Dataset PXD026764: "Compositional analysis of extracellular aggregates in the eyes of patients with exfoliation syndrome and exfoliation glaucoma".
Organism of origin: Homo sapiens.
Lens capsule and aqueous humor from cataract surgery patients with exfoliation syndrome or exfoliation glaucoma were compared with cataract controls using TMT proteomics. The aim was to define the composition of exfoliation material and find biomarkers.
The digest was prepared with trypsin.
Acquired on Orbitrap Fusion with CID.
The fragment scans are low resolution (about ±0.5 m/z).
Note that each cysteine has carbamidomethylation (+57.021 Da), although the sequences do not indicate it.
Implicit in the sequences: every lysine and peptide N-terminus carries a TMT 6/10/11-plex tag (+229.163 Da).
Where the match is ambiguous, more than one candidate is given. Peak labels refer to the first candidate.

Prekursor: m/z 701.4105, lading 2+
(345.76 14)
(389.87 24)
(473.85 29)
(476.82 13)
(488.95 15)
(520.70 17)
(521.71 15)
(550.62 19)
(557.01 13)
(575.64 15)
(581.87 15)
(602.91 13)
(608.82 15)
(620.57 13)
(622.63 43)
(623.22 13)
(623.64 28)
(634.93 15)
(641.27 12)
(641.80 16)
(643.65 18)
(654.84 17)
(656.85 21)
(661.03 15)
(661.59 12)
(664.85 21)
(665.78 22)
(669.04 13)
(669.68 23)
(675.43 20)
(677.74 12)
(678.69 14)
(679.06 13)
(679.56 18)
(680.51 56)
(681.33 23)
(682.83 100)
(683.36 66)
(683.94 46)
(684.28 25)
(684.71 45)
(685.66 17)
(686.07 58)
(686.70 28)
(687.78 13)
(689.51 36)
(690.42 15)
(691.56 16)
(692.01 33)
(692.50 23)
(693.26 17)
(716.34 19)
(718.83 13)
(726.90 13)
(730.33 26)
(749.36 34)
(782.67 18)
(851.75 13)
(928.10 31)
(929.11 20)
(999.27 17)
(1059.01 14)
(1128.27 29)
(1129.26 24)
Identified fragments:
473.85	y4
602.91	y5 +E
557.01	b3 +LTL
686.07	b4 +E
928.10	b6 +LE
999.27	b7 +A
1128.27	b8 +E
692.01	prec-H2O^2
929.11	b6 isotope
1129.26	b8 isotope
Peptide matches:
  LTLELEAEVR | 0.90
Mods: only the fixed ones; Error: -1.0 ppm; Intensity explained: 18%; Cleavages seen: 6 of 9; Order not shown by the fragments: L1-L3, V9-R10